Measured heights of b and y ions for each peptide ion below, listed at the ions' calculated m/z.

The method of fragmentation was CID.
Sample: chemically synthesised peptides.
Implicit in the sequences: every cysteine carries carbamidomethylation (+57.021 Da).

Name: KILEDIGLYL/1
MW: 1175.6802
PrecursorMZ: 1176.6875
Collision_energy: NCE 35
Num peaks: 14
355.270 7 b3
408.249 2 y3
465.271 5 y4
484.313 29 b4
578.355 8 y5
599.340 118 b5
693.382 4 y6
712.424 185 b6
769.445 109 b7
822.424 8 y7
882.529 648 b8
935.508 11 y8
1045.593 999 b9
1048.593 7 y9

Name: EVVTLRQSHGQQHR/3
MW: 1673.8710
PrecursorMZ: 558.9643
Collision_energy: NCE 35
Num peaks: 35
156.593 1 y2 2+
175.119 57 y1
220.622 2 y3 2+
229.118 51 b2
312.178 26 y2
313.162 75 y5 2+
328.187 10 b3
381.691 80 y6 2+
425.207 36 y7 2+
429.234 9 b4
440.236 61 y3
457.259 8 b8 2+
489.237 17 y8 2+
525.788 68 b9 2+
567.287 115 y9 2+
568.295 73 y4
618.328 20 b11 2+
623.829 188 y10 2+
625.316 351 y5
674.353 377 y11 2+
682.357 19 b12 2+
698.420 10 b6
723.887 999 y12 2+
750.887 170 b13 2+
762.375 43 y6
773.422 26 y13 2+
826.478 11 b7
849.407 11 y7
913.510 29 b8
977.466 5 y8
1050.569 12 b9
1107.591 1 b10
1235.649 2 b11
1347.699 1 y11
1363.708 1 b12

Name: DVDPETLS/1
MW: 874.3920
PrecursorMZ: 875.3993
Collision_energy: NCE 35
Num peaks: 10
320.182 1 y3
330.130 2 b3
427.182 2 b4
449.224 1 y4
546.277 121 y5
556.225 59 b5
657.273 92 b6
661.304 40 y6
760.372 1 y7
770.357 999 b7

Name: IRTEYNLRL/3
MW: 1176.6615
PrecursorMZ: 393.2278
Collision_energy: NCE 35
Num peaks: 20
132.102 61 y1
201.147 42 y3 2+
250.645 229 b4 2+
258.169 262 y4 2+
270.192 166 b2
288.203 370 y2
332.177 616 b5 2+
339.700 311 y5 2+
371.240 26 b3
401.287 918 y3
404.222 3 y6 2+
445.740 199 b7 2+
454.745 115 y7 2+
500.283 594 b4
515.330 999 y4
523.791 380 b8 2+
532.796 102 y8 2+
663.346 191 b5
678.393 96 y5
777.389 73 b6

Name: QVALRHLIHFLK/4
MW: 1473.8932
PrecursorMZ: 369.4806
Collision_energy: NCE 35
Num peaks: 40
147.113 117 y1
182.113 56 y4 3+
204.136 158 y3 2+
219.808 1 y5 3+
228.134 22 b2
235.810 4 b6 3+
257.502 17 y6 3+
260.197 107 y2
272.666 490 y4 2+
273.505 21 b7 3+
299.171 10 b3
303.189 46 y7 3+
311.199 17 b8 3+
329.208 62 y5 2+
353.211 52 b6 2+
355.222 147 y8 3+
356.886 47 b9 3+
385.750 85 y6 2+
392.917 174 y9 3+
405.908 39 b10 3+
407.265 422 y3
409.753 33 b7 2+
412.255 10 b4
416.596 835 y10 3+
443.603 999 b11 3+
449.619 148 y11 3+
454.279 98 y7 2+
466.295 32 b8 2+
532.330 10 y8 2+
534.825 14 b9 2+
544.324 262 y4
568.357 2 b5
588.872 1 y9 2+
624.390 9 y10 2+
657.408 42 y5
664.901 2 b11 2+
705.415 8 b6
770.492 4 y6
818.500 1 b7
931.584 2 b8

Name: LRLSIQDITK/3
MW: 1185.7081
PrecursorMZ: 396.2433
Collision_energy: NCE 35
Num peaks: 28
147.113 37 y1
181.126 3 y3 2+
192.142 2 b3 2+
235.658 83 b4 2+
238.639 26 y4 2+
248.160 101 y2
270.192 59 b2
292.200 284 b5 2+
302.669 421 y5 2+
356.229 655 b6 2+
359.211 76 y6 2+
361.245 125 y3
383.277 37 b3
402.727 1 y7 2+
413.743 132 b7 2+
459.269 50 y8 2+
470.285 402 b8 2+
470.309 402 b4
476.271 999 y4
520.809 95 b9 2+
537.319 19 y9 2+
583.393 376 b5
604.330 794 y5
711.451 23 b6
717.414 16 y6
804.446 1 y7
826.478 19 b7
939.562 1 b8

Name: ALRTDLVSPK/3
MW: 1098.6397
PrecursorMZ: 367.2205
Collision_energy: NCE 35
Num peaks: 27
147.113 36 y1
166.102 20 y3 2+
171.118 11 b3 2+
185.128 109 b2
215.637 125 y4 2+
221.642 5 b4 2+
244.166 55 y2
272.179 80 y5 2+
279.156 128 b5 2+
331.198 810 y3
335.698 350 b6 2+
341.230 45 b3
380.216 9 y7 2+
385.232 166 b7 2+
428.748 12 b8 2+
430.266 543 y4
442.277 15 b4
458.267 999 y8 2+
477.274 5 b9 2+
514.809 170 y9 2+
543.350 83 y5
557.304 176 b5
658.377 7 y6
670.388 266 b6
759.425 3 y7
769.457 10 b7
856.489 1 b8

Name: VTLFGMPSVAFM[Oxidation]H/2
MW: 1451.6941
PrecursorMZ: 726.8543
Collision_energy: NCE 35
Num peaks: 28
303.112 20 y2
314.207 25 b3
354.163 5 y6 2+
402.689 7 y7 2+
450.181 50 y3
461.276 64 b4
468.209 10 y8 2+
496.720 16 y9 2+
518.297 44 b5
521.218 98 y4
570.254 127 y10 2+
620.286 39 y5
626.796 507 y11 2+
649.338 253 b6
677.320 62 y12 2+
707.318 36 y6
746.391 8 b7
804.371 999 y7
833.423 10 b8
932.491 42 b9
935.411 201 y8
992.433 599 y9
1003.528 33 b10
1139.501 267 y10
1150.597 9 b11
1252.585 40 y11
1297.632 63 b12
1353.633 2 y12